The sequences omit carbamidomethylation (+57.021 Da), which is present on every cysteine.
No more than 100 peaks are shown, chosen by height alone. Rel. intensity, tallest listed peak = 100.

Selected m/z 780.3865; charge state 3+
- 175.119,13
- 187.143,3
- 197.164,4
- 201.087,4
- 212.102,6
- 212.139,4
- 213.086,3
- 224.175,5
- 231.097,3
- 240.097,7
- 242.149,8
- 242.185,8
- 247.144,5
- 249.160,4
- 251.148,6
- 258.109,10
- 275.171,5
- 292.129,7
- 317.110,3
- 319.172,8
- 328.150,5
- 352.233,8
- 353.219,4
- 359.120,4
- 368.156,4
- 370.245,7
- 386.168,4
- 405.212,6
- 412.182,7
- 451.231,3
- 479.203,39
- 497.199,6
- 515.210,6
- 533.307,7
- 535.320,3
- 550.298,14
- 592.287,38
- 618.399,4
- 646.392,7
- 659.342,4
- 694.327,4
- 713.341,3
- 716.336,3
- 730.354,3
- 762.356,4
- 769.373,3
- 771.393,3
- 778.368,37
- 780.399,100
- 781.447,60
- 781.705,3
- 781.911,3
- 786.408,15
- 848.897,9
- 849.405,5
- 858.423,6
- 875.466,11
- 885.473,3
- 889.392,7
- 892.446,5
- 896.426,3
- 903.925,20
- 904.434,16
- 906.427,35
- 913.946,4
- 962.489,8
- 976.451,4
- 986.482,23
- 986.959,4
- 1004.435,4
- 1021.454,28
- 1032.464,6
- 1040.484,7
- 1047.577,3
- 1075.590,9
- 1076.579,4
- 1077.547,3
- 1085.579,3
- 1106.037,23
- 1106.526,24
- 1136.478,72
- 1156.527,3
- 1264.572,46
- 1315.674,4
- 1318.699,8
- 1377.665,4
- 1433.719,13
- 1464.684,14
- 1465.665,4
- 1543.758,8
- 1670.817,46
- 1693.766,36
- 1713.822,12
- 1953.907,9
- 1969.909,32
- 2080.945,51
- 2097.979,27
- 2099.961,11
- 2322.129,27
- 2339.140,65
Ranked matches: {"KLQYINDSLKDDQWICGSR": "confident"}
Modified residues: only the fixed ones | Formula: C101H159N29O33S | Theoretical neutral mass: 2338.1376 Da | Cleavages seen: 16 of 18 | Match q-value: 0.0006 | Protein: Glutathione transferase GstA (gstA, A0A7H8UI24) | Position in protein: 132-150 | Organism: Enterobacter cloacae | Measured neutral mass: 2338.138 Da
Identified fragments: 175.119 y(1) | 224.175 b(2)-H2O | 231.097 y(4)-H2O^2 | 242.149 internal-LQ | 242.185 b(2) | 292.129 internal-QY | 317.110 internal-NDS | 319.172 y(3) | 352.233 b(3)-H2O | 353.219 b(3)-NH3 | 359.120 internal-DDQ | 370.245 b(3) | 405.212 internal-LQY | 479.203 y(4) | 533.307 b(4) | 592.287 y(5) | 618.399 a(5) | 646.392 b(5) | 778.368 y(6) | 858.423 b(7)-NH3 | 875.466 b(7) | 889.392 y(7)-NH3 | 903.925 y(15)^2 | 904.434 y(15)^2 13C | 906.427 y(7) | 962.489 b(8) | 976.451 y(16)-H2O^2 | 1004.435 y(8)-NH3 | 1021.454 y(8) | 1040.484 y(17)-H2O^2 | 1047.577 a(9) | 1075.590 b(9) | 1106.037 y(18)^2 | 1136.478 y(9) | 1264.572 y(10) | 1318.699 b(11) | 1377.665 y(11) | 1433.719 b(12) | 1464.684 y(12) | 1543.758 b(13)-H2O | 1693.766 y(14) | 1969.909 y(16) | 2080.945 y(17)-NH3 | 2097.979 y(17) | 2339.140 p

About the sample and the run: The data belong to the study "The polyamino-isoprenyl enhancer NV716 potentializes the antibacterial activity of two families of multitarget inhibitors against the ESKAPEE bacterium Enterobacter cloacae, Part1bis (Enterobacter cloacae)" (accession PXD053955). Organism: Enterobacter cloacae. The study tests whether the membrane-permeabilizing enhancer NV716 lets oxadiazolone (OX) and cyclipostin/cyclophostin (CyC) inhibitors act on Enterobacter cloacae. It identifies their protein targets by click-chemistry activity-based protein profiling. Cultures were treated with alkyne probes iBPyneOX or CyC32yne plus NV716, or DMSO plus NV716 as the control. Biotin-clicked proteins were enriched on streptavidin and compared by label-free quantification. Recorded for this sample: strain: ATCC 23355; material: cell lysate; extract: streptavidin enrichment of click-labelled proteins. Digestion protease: trypsin. Mass spectrometer: Q Exactive Plus. Peaks come from MaxQuant's processed lists, in which most multiply charged fragments are given as 1+.